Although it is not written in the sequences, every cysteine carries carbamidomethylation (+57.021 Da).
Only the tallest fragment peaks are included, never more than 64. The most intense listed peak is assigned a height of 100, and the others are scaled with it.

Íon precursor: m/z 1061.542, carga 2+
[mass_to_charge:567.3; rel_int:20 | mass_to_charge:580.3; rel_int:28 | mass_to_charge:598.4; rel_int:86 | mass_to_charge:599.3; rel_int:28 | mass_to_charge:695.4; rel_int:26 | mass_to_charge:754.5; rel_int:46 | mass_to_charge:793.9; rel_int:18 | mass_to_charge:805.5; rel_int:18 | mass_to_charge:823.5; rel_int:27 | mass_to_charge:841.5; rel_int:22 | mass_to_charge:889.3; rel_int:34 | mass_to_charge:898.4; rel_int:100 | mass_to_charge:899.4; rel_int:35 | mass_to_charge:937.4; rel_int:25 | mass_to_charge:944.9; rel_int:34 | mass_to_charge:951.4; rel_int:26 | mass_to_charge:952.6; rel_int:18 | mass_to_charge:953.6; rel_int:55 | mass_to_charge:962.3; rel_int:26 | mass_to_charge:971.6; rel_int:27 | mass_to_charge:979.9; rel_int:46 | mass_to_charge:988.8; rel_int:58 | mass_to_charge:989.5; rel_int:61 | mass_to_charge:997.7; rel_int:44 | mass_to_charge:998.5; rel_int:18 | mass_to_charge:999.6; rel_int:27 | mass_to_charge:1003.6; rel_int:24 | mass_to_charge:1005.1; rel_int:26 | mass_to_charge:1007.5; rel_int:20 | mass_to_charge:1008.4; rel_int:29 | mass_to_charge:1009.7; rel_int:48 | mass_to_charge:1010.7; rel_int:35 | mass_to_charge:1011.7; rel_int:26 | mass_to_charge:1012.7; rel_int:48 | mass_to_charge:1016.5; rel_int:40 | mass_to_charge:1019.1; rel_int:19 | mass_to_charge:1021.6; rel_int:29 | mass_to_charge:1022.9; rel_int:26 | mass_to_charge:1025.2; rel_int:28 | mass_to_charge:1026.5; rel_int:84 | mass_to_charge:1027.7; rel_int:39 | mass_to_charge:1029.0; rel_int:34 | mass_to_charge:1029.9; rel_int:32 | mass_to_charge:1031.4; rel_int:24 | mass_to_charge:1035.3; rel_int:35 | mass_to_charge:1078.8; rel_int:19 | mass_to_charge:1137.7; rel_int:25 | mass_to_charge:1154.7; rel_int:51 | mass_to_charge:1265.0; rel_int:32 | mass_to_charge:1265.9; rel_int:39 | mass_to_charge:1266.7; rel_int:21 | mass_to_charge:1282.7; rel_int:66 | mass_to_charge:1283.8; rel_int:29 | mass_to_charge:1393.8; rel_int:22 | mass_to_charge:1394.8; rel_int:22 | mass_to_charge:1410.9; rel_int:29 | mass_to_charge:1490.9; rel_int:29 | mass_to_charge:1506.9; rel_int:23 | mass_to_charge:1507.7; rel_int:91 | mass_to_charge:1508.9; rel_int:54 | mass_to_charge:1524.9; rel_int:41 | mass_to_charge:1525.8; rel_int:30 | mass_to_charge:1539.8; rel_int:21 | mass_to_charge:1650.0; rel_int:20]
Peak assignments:
598.4: y(6)
754.5: y(7)
841.5: y(8)
898.4: y(9)
1026.5: y(10)
1154.7: y(11)
1282.7: y(12)
1410.9: y(13)
962.3: y(17)(2+)
997.7: y(18)(2+)
1524.9: b(13)
580.3: y(6)-H2O
1137.7: y(11)-NH3
1393.8: y(13)-NH3
567.3: b(5)-NH3
695.4: b(6)-NH3
951.4: b(8)-NH3
1507.7: b(13)-NH3
823.5: y(8)-H2O or b(7)-NH3
599.3: y(6) iso1
899.4: y(9) iso1
952.6: b(8)-NH3 iso1
1027.7: y(10) iso1
1283.8: y(12) iso1
1394.8: y(13)-NH3 iso1
1508.9: b(13)-NH3 iso1
1525.8: b(13) iso1
Possible peptides:
* QAQQQQQQQQGSRPPGLSK [secure]
Modifications: none
Theoretical neutral mass: 2121.0675 Da
Protein: MAX gene-associated protein (MGA, Q8IWI9)
Measured neutral mass: 2121.069 Da
Order not fixed by the main ion series: P14-K19

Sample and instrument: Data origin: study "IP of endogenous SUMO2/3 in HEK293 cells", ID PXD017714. Sample from Homo sapiens. Recorded for this sample: strain: HEK293 Flp-In T-REx; material: cells; genotype: tetracycline-inducible BirA*-glucocorticoid receptor (wild type GR); treatment: vehicle (ethanol); time: 2 h; temperature: 37 °C (no heat shock); extract: SUMO2/3 immunoprecipitation. Digestion protease: trypsin. Acquisition: CID on LTQ Orbitrap Elite. Fragment masses are of low resolution, good to about 0.5 m/z.